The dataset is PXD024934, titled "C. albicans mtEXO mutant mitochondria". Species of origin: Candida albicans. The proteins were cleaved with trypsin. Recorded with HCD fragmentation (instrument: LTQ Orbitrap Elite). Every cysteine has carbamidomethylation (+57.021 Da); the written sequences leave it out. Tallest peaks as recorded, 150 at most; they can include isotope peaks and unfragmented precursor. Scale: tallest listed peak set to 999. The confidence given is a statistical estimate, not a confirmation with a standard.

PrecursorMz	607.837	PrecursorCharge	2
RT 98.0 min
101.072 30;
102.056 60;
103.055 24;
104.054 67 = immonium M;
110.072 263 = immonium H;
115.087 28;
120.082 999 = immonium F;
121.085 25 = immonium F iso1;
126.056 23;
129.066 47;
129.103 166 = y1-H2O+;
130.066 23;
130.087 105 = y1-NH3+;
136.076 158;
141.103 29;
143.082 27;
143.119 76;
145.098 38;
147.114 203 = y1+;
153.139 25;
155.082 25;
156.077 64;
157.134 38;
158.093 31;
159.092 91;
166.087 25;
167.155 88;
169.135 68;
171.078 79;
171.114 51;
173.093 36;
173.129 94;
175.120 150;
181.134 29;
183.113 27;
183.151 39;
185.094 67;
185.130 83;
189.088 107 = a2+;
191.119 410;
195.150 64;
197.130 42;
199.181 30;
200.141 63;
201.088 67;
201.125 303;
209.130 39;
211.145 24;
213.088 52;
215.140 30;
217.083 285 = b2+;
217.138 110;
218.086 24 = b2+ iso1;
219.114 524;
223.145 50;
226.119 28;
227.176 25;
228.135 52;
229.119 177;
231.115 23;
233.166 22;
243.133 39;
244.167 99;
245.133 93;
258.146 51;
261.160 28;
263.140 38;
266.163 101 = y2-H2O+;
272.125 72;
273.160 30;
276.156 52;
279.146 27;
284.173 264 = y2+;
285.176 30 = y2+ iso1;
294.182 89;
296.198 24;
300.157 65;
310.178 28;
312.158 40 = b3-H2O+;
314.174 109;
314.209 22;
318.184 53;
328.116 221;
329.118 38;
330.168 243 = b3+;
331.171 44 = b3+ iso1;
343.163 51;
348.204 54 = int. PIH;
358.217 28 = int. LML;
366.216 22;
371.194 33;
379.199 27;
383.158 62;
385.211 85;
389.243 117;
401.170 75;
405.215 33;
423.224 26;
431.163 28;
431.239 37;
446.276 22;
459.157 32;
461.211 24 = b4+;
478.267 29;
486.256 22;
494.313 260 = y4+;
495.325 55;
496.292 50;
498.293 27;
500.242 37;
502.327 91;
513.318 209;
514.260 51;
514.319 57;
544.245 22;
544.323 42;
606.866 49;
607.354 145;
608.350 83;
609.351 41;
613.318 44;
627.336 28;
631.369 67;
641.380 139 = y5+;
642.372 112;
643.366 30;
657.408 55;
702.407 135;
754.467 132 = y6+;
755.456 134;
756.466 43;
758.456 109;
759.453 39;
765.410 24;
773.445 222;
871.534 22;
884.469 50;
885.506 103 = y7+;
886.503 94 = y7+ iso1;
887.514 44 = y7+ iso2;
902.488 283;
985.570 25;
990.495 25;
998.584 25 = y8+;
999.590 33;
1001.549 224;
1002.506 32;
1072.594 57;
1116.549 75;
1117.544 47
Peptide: TDLMLFPIHK
Match probability: 0.99
Chemical formula: C57H91N13O14S | Monoisotopic mass: 1213.6529 Da | Share of listed intensity explained: 31% | From protein: oxaloacetate tautomerase (CAALFM_C114320CA, A0A1D8PFV6) | Residues whose order the peaks leave open: T1-D2, P7-I8